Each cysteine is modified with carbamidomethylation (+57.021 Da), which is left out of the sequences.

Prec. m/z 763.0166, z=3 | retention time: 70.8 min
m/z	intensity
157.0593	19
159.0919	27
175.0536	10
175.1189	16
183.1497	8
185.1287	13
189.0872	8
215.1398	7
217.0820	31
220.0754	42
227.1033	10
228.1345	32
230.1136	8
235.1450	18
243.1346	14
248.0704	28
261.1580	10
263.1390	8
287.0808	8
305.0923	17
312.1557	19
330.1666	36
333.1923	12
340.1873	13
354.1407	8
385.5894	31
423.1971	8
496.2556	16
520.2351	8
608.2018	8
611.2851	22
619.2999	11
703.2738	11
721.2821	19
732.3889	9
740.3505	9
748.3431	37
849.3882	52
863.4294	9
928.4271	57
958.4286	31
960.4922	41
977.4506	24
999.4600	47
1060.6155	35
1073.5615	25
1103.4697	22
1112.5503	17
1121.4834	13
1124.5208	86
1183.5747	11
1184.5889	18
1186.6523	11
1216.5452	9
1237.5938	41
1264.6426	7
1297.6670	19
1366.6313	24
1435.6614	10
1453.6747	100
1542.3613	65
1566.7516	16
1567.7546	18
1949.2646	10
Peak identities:
y2 +WK 333.19
y3 +Y 496.26
y4 +D 611.29
y5 +H 748.34
y6 +T 849.39
y7 +Q 977.45
y8 +F 1124.52
y9 +L 1237.59
y9 2+ 619.30
y10 +E 1366.63
y11 +S 1453.67
y12 +I 1566.75
b2 +CS 248.07
b3 +G 305.09
b6 +SSE 608.20
b7 +L 721.28
y11-H2O 1435.66
b3-H2O 287.08
b7-H2O 703.27
a2 220.08
internal-SE-CO 189.09
internal-EL-CO 215.14
internal-SE 217.08
internal-QT 230.11
internal-EL 243.13
internal-LF 261.16
internal-SEL-H2O 312.16
internal-SEL 330.17
internal-THD 354.14
immonium W 159.09
y12 13C 1567.75
Call: CSGSSELISELFQTHDYWK
Confidence in the match: 99%
Other possibilities: nothing close
PTMs: only the fixed ones
Formula: C101H147N25O34S
Calculated mass: 2286.0263 Da
Observed mass: 2286.028 Da
Specificity: one end was not made by the enzyme
Order not fixed by the main ion series: C1-S2, S4-E6, W18-K19

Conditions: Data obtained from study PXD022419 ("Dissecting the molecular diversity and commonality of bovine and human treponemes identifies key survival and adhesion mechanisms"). The sample: organism: Treponema phagedenis; material: cell pellet. The protease here was trypsin. The experiment used Q Exactive as its mass spectrometer.